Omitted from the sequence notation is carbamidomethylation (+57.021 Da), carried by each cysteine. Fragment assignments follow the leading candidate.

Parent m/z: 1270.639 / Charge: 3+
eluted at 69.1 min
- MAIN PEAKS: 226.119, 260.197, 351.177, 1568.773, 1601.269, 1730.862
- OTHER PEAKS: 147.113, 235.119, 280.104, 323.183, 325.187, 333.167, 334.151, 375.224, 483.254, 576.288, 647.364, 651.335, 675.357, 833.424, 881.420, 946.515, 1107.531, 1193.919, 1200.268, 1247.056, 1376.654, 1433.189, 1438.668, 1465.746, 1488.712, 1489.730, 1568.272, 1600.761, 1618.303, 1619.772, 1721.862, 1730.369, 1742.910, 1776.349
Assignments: 147.113: y1 +K | 260.197: y2 +I | 375.224: y3 +D | 651.335: y5 +FE | 881.420: y7 +TE | 1465.746: y12 | 1568.272: y27 2+ | 1730.369: y30 2+ +PQV | 351.177: b3 +VNH | 576.288: b5 +PQ | 675.357: b6 +V | 833.424: b8 +SA | 946.515: b9 +L | 1489.730: b14 | 1721.862: y30-NH3 2+ | 333.167: b3-H2O | 334.151: b3-NH3 | 1600.761: b15-H2O | 1107.531: b20-H2O 2+ | 323.183: a3 | 647.364: a6 | 226.119: internal-PQ | 235.119: internal-HP | 325.187: internal-PQV | 483.254: internal-PQVSA | 1568.773: y27 2+ iso1 | 1730.862: y30 2+ iso1
Top hit: VNHPQVSALLGEEDEEALHYLTRVEVTEFEDIK (very likely)
Mods: none
Elemental formula: C168H261N43O58
Backbone bonds with an ion: 12 of 32
From protein: Protein SET (SET, Q01105)
Protein positions: 100-132
Observed mass: 3808.895 Da
Stretches of unproven order: V1-H3, P4-Q5, S7-A8, L10-D14, E15-L21, T22-V26, T27-E28, F29-E30

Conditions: Sample organism: Homo sapiens. The sample: clinical group: histologically normal; time: fetal; material: testis; extract: basic reversed-phase peptide fractionation; method: basic reversed-phase fractionation, LTQ Orbitrap Elite; fraction: 05. MS/MS fragmentation: HCD.